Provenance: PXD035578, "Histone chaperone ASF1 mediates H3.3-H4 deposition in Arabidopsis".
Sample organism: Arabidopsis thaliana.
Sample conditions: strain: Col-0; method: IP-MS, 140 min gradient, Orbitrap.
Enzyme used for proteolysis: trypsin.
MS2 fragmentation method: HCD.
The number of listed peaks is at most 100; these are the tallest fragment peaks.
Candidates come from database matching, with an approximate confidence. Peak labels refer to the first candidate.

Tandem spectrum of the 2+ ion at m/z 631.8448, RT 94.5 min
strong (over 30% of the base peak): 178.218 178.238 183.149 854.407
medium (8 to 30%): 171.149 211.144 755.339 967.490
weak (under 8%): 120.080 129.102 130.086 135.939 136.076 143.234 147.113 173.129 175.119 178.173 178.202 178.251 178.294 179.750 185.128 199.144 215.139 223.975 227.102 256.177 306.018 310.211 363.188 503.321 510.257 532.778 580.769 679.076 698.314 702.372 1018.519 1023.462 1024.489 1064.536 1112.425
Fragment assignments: 147.113 y1; 363.188 y3; 510.257 y4; 698.314 y6; 755.339 y7; 854.407 y8; 967.490 y9; 1064.536 y10; 532.778 y10++; 199.144 b2; 129.102 y1-H2O; 130.086 y1-NH3; 171.149 a2; 310.211 internal-VPI; 120.080 Imm-F
Possible sequences: {"VVPIVGGMFSEK": "very strong"}
PTMs: none
Chemical formula: C58H95N13O16S
Intensity explained: 32%
Backbone bonds with an ion: 8 of 11
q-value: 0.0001
Observed mass: 1261.675 Da